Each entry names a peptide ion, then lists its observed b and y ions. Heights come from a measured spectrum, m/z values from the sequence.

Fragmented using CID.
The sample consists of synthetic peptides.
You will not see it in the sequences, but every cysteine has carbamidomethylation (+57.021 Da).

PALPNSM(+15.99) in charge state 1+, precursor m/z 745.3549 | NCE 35
253.085:4 <y2>
282.181:1 <b3>
367.128:2 <y3>
464.181:100 <y4>
493.277:3 <b5>
577.265:24 <y5>
580.309:8 <b6>

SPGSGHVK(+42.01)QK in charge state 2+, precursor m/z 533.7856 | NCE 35
185.092:2 <b2>
242.114:4 <b3>
262.117:2 <b6^2+>
275.171:7 <y2>
311.651:5 <b7^2+>
329.146:5 <b4>
369.716:7 <y6^2+>
386.167:3 <b5>
396.704:2 <b8^2+>
413.233:9 <y7^2+>
441.743:100 <y8^2+>
445.277:20 <y3>
490.270:43 <y9^2+>
523.226:16 <b6>
544.345:10 <y4>
622.294:10 <b7>
681.404:7 <y5>
738.426:19 <y6>
792.400:16 <b8>
825.458:14 <y7>
882.479:14 <y8>
920.458:11 <b9>

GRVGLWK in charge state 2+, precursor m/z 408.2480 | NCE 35
147.113:19 <y1>
214.130:4 <b2>
242.156:1 <b5^2+>
313.198:3 <b3>
333.192:15 <y2>
335.195:4 <b6^2+>
370.220:3 <b4>
379.737:2 <y6^2+>
483.304:47 <b5>
503.298:4 <y4>
602.366:9 <y5>
669.383:100 <b6>

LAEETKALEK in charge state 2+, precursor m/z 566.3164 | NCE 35
185.128:12 <b2>
276.155:8 <y2>
314.171:10 <b3>
345.213:8 <y6^2+>
372.200:2 <b7^2+>
389.239:27 <y3>
409.735:4 <y7^2+>
428.742:4 <b8^2+>
443.214:10 <b4>
460.277:35 <y4>
474.256:75 <y8^2+>
493.264:14 <b9^2+>
509.774:100 <y9^2+>
544.261:39 <b5>
588.372:22 <y5>
672.356:12 <b6>
689.419:43 <y6>
743.393:20 <b7>
818.462:37 <y7>
856.477:27 <b8>
947.504:55 <y8>
985.520:41 <b9>
1018.542:10 <y9>

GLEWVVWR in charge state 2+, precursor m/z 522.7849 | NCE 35
171.113:17 <b2>
175.119:11 <y1>
300.155:18 <b3>
361.198:90 <y2>
373.211:1 <y5^2+>
437.732:46 <y6^2+>
460.267:100 <y3>
486.235:32 <b4>
494.274:2 <y7^2+>
559.335:68 <y4>
585.303:71 <b5>
684.372:64 <b6>
745.414:90 <y5>
870.451:22 <b7>
874.457:32 <y6>

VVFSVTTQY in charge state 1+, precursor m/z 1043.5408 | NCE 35
310.140:1 <y2>
346.213:1 <b3>
411.187:1 <y3>
433.245:5 <b4>
512.235:10 <y4>
532.313:18 <b5>
611.304:4 <y5>
633.361:16 <b6>
698.336:56 <y6>
734.408:14 <b7>
845.404:19 <y7>
862.467:100 <b8>

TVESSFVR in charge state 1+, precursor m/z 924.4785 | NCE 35
330.166:3 <b3>
417.198:3 <b4>
421.256:5 <y3>
504.230:4 <b5>
508.288:6 <y4>
595.320:100 <y5>
651.298:4 <b6>
724.362:2 <y6>
750.367:2 <b7>
823.431:3 <y7>

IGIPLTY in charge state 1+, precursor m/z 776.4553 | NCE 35
283.129:10 <y2>
381.250:4 <b4>
493.266:100 <y4>
494.334:10 <b5>
595.381:26 <b6>
606.350:5 <y5>
663.371:1 <y6>